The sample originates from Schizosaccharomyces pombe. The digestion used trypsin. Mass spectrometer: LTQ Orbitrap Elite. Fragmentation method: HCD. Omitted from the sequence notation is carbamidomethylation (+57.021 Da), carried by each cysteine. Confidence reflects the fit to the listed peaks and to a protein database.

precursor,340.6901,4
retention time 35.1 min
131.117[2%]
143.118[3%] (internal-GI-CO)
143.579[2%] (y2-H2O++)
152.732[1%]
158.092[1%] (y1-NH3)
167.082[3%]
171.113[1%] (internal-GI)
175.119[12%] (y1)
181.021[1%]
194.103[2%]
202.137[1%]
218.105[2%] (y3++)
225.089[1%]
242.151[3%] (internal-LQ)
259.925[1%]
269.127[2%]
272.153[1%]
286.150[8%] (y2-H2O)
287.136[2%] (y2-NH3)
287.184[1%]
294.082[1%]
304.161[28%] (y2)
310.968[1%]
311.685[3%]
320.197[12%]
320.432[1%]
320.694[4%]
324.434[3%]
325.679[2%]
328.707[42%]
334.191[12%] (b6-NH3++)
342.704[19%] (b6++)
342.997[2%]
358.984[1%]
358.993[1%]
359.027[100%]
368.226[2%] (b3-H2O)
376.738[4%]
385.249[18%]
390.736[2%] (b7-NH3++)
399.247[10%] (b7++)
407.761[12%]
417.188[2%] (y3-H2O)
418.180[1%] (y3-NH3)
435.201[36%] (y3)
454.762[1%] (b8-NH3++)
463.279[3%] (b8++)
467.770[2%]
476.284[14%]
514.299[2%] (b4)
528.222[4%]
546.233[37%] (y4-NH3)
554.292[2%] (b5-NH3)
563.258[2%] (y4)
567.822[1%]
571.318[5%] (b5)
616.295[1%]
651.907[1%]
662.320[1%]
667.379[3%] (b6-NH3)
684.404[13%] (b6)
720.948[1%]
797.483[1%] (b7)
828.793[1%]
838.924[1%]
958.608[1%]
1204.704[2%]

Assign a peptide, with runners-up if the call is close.
KKEQGILQMER
Assignment confidence: high, 99%

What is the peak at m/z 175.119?
It is y1 at m/z 175.119: the last residue (R), charge 1+.